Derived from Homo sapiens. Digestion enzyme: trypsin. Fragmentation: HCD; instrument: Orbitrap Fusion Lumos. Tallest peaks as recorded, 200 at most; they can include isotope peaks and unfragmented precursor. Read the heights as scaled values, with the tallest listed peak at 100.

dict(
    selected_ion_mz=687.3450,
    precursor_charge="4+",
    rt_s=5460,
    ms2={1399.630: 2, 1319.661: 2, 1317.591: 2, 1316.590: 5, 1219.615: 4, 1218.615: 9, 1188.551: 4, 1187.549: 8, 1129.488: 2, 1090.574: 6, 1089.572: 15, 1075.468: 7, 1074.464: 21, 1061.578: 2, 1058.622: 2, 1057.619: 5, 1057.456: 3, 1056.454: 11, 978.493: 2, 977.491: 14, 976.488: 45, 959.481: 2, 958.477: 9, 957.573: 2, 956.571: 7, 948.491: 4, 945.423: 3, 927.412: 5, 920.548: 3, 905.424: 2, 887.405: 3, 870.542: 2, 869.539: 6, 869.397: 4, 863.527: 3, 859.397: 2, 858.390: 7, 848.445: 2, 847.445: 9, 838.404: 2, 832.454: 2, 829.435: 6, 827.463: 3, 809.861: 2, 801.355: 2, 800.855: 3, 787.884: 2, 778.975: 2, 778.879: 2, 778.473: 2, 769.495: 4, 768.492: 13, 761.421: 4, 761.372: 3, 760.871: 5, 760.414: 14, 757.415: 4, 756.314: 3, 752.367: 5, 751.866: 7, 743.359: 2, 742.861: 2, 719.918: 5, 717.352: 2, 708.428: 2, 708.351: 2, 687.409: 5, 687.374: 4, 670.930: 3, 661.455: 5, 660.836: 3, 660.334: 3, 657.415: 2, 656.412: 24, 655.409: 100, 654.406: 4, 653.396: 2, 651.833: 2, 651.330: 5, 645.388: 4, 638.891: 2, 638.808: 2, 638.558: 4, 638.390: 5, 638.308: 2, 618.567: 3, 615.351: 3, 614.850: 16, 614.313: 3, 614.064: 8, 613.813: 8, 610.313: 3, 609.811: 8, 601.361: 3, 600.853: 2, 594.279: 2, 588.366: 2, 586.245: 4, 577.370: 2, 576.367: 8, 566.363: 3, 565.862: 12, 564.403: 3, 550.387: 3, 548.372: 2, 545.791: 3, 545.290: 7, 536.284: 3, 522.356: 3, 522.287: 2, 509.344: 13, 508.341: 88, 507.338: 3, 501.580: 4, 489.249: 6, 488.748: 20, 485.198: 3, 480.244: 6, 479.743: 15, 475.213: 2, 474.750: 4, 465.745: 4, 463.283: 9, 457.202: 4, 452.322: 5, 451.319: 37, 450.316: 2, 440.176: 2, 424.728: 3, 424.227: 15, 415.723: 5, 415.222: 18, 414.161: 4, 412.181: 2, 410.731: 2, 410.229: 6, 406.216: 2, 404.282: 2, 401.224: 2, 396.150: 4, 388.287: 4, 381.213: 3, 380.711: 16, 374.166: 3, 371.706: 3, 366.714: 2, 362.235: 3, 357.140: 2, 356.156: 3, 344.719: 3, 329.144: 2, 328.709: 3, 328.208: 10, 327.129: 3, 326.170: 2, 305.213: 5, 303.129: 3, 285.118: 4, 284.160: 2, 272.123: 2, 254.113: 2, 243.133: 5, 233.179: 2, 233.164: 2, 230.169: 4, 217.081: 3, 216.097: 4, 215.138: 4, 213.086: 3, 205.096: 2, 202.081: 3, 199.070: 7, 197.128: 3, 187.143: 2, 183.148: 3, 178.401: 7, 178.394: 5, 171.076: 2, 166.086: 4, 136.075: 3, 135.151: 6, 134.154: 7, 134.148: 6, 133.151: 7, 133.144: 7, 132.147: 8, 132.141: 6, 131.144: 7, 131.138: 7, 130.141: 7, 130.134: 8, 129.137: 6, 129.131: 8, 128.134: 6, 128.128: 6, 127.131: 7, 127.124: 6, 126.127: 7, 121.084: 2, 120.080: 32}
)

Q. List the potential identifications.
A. [TMTpro]-GTLS[Phospho]DSEIETNSATSTIFGK[TMTpro]
Assignment confidence: very high
Alternatives: -

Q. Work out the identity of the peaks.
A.
| m/z | ion |
|---|---|
| 120.08 | imm F |
| 121.08 | imm F M+1 |
| 126.13 | reporter |
| 127.12 | reporter |
| 127.13 | reporter |
| 128.13 | reporter |
| 128.13 | reporter |
| 129.13 | reporter |
| 129.14 | reporter |
| 130.13 | reporter |
| 130.14 | reporter |
| 131.14 | reporter |
| 131.14 | reporter |
| 132.14 | reporter |
| 132.15 | reporter |
| 133.14 | reporter |
| 133.15 | reporter |
| 134.15 | reporter |
| 134.15 | reporter |
| 135.15 | reporter |
| 187.14 | TL-CO internal |
| 197.13 | TL-H2O internal |
| 199.07 | SE-H2O internal |
| 202.08 | NS internal |
| 205.10 | FG internal |
| 215.14 | TL internal |
| 216.10 | TN internal |
| 217.08 | SE internal |
| 243.13 | EI internal |
| 285.12 | TNS-H2O internal |
| 303.13 | TNS internal |
| 305.21 | cleaved tag |
| 328.21 | y3^2 |
| 328.71 | y3^2 M+1 |
| 362.24 | b1 |
| 374.17 | TNSA internal |
| 451.32 | y1 |
| 452.32 | y1 M+1 |
| 463.28 | b2 |
| 508.34 | y2 |
| 509.34 | y2 M+1 |
| 548.37 | a3 |
| 576.37 | b3 |
| 577.37 | b3 M+1 |
| 645.39 | b4-H3PO4 |
| 655.41 | y3 |
| 656.41 | y3 M+1 |
| 657.42 | y3 M+2 |
| 743.36 | b4 |
| 760.41 | b5-H3PO4 |
| 761.42 | b5-H3PO4 M+1 |
| 768.49 | y4 |
| 769.50 | y4 M+1 |
| 847.45 | b6-H3PO4 |
| 848.45 | b6-H3PO4 M+1 |
| 858.39 | b5 |
| 859.40 | b5 M+1 |
| 869.54 | y5 |
| 870.54 | y5 M+1 |
| 927.41 | b6-H2O |
| 945.42 | b6 |
| 956.57 | y6 |
| 957.57 | y6 M+1 |
| 976.49 | b7-H3PO4 |
| 977.49 | b7-H3PO4 M+1 |
| 978.49 | b7-H3PO4 M+2 |
| 1056.45 | b7-H2O |
| 1057.46 | b7-H2O M+1 |
| 1057.62 | y7 |
| 1058.62 | y7 M+1 |
| 1074.46 | b7 |
| 1075.47 | b7 M+1 |
| 1089.57 | b8-H3PO4 |
| 1090.57 | b8-H3PO4 M+1 |
| 1187.55 | b8 |
| 1188.55 | b8 M+1 |
| 1218.62 | b9-H3PO4 |
| 1219.62 | b9-H3PO4 M+1 |
| 1316.59 | b9 |
| 1317.59 | b9 M+1 |
| 1319.66 | b10-H3PO4 |
| 1399.63 | b10-H2O |